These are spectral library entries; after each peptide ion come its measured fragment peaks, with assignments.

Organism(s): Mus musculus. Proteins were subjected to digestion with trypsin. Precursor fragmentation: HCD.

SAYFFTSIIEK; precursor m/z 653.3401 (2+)
(91.055, 23)
(110.072, 69)
(119.050, 26)
(120.081, 184) imm F
(129.102, 80) y1-H2O
(130.086, 35) y1-NH3
(131.082, 142) a2
(136.076, 999) imm Y
(147.113, 78) y1
(159.077, 117) b2
(175.119, 54)
(201.123, 31) internal SI
(202.107, 26)
(207.112, 30)
(215.139, 22)
(227.176, 26) internal II
(240.135, 27)
(258.144, 50) y2-H2O
(267.150, 30)
(276.156, 58) y2
(277.119, 64)
(283.144, 225) internal YF-CO
(284.154, 29)
(311.139, 69) internal YF
(318.145, 34)
(322.140, 197) b3
(389.239, 103) y3
(431.227, 47)
(441.215, 24)
(465.215, 23)
(502.324, 30) y4
(578.294, 25)
(589.359, 69) y5
(690.410, 143) y6
(819.462, 26) y7-H2O
(825.457, 24)
(837.472, 322) y7
(861.434, 33)
(984.538, 180) y8
(1147.596, 40) y9
How sure: 99%